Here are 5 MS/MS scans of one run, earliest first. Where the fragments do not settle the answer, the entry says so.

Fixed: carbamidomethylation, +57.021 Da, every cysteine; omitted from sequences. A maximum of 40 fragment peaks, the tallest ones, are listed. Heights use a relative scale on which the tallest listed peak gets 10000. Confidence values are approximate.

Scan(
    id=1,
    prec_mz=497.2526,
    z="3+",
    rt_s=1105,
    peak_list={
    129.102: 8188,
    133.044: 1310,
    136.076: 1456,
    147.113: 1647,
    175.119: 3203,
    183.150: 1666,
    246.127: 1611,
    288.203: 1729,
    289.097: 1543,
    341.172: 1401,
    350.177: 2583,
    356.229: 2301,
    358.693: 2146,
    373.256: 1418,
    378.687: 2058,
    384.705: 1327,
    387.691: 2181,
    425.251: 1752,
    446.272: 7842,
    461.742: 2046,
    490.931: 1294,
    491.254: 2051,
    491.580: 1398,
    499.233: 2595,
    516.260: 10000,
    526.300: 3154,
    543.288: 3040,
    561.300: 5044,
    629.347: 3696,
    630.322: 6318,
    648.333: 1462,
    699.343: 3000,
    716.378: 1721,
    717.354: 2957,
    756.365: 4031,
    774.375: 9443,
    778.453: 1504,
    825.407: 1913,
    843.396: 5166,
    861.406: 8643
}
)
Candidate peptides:
1) KVQCLSGSS(-h2o)DGTIR (0.45)
2) KVQCLSGS(-h2o)SDGTIR (0.25)
3) KVQCLSGSSD(-h2o)GTIR (0.20)
Matched peaks (best match):
133.044 → C(cam) immonium
175.119 → y1
288.203 → y2
289.097 → int QC
350.177 → b6-NH3++
356.229 → b3
358.693 → b6++
378.687 → b7-NH3++
387.691 → y8++
446.272 → y4
491.254 → precursor-H2O+++
491.580 → precursor-NH3+++
499.233 → b4-NH3
516.260 → b4
543.288 → y5-H2O
561.300 → y5
629.347 → b5
630.322 → y6
699.343 → b6-NH3
716.378 → b6
717.354 → y7
756.365 → b7-NH3
774.375 → y8
843.396 → b8-NH3
861.406 → y9

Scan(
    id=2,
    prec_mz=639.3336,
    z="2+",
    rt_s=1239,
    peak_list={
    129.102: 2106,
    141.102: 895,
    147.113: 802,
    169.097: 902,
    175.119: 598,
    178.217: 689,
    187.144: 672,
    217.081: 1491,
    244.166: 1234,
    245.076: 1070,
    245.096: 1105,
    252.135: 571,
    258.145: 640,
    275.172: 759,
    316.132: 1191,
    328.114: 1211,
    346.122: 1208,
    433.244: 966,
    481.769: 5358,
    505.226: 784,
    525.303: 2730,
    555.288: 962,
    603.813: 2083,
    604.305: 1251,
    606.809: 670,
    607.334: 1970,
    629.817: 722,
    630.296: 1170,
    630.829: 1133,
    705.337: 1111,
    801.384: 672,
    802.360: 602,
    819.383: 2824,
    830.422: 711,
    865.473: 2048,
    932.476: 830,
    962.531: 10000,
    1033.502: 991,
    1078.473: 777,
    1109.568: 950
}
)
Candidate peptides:
1) APM(ox)PPAATPPSPK (0.99)
Calculated mass: 1276.6486 Da
Bond coverage: 7 of 12
Matched peaks:
129.102 → y1-H2O
141.102 → a2
147.113 → y1
169.097 → b2
244.166 → y2
245.096 → int PM(ox)
252.135 → b3-CH4SO
316.132 → b3
433.244 → y9++
481.769 → y10++
525.303 → y5
555.288 → y11++
603.813 → y12++
604.305 → y12++ isotope
607.334 → precursor-CH4SO++
865.473 → y9
962.531 → y10
1109.568 → y11

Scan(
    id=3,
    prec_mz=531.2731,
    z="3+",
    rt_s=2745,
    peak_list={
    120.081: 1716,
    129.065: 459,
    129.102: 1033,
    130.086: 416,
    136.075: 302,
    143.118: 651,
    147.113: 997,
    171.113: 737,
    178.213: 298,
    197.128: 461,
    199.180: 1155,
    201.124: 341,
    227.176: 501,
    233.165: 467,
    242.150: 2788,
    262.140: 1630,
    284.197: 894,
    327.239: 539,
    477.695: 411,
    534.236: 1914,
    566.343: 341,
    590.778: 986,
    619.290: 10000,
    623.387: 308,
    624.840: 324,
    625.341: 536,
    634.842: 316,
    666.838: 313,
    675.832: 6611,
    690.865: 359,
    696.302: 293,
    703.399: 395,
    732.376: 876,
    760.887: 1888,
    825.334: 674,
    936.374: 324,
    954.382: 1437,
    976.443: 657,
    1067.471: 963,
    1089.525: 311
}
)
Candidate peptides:
1) AGLLGLLEEM(diox)RDDK (0.85)
Calculated mass: 1590.7923 Da
Bond coverage: 11 of 13
Matched peaks:
129.065 → b2
129.102 → y1-H2O
130.086 → y1-NH3
143.118 → int GL-CO
147.113 → y1
171.113 → int GL
199.180 → int LL-CO
227.176 → int LL
242.150 → b3
262.140 → y2
284.197 → int GLL
477.695 → y7++
534.236 → y8++
590.778 → y9++
619.290 → y10++
675.832 → y11++
696.302 → y5
732.376 → y12++
760.887 → y13++
825.334 → y6
936.374 → y7-H2O
954.382 → y7
1067.471 → y8

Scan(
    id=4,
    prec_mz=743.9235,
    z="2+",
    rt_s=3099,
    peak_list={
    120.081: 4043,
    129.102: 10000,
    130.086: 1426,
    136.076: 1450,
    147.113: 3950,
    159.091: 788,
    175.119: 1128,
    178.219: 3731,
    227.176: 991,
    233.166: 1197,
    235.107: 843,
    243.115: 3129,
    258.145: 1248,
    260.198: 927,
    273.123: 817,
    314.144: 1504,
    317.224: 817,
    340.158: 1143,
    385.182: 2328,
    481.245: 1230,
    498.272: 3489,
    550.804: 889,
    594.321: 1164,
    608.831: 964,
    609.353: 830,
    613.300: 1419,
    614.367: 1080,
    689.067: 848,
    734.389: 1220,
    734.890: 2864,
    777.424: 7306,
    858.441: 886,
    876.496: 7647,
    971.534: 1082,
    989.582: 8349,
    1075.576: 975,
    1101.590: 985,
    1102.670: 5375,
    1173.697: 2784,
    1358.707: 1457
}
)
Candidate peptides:
1) GANAALLVYDIT(-h2o)RK (0.60)
2) GANAALLVYD(-h2o)ITRK (0.30)
Matched peaks (best match):
129.102 → y1-H2O
130.086 → y1-NH3
136.076 → Y immonium
147.113 → y1
227.176 → int LL
243.115 → b3
314.144 → b4
385.182 → b5
481.245 → b6-NH3
498.272 → b6
594.321 → b7-NH3
614.367 → y5
777.424 → y6
876.496 → y7
989.582 → y8
1101.590 → b11
1102.670 → y9
1173.697 → y10

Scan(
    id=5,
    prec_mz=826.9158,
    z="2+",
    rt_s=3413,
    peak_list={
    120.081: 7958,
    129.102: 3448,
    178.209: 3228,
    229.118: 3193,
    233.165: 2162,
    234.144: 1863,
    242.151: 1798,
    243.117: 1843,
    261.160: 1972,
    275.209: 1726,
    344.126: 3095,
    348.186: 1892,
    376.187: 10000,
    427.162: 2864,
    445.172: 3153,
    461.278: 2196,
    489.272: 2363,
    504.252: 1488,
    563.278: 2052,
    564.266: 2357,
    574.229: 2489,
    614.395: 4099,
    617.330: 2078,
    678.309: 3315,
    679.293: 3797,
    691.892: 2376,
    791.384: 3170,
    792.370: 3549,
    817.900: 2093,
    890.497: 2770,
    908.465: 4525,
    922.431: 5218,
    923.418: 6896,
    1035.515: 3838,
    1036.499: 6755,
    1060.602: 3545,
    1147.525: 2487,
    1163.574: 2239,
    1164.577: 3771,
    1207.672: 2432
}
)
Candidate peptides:
1) LDFLQLMIDSQ(deam)NSK (0.70)
2) LDFLQLMIDSQN(deam)SK (0.25)
Matched peaks (best match):
120.081 → F immonium
129.102 → y1-H2O
229.118 → b2
233.165 → int FL-CO
234.144 → y2
242.151 → int LQ
261.160 → int FL
348.186 → y3
376.187 → b3
461.278 → a4
489.272 → b4
504.252 → int DFLQ
564.266 → y5
617.330 → b5
679.293 → y6
792.370 → y7
817.900 → precursor-H2O++
923.418 → y8
1036.499 → y9
1147.525 → y10-NH3
1164.577 → y10

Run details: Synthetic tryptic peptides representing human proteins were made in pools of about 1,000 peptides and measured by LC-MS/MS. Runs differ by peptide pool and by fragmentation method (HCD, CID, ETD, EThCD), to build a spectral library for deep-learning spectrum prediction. Measured on Orbitrap Fusion ETD (HCD). Material: synthetic peptides.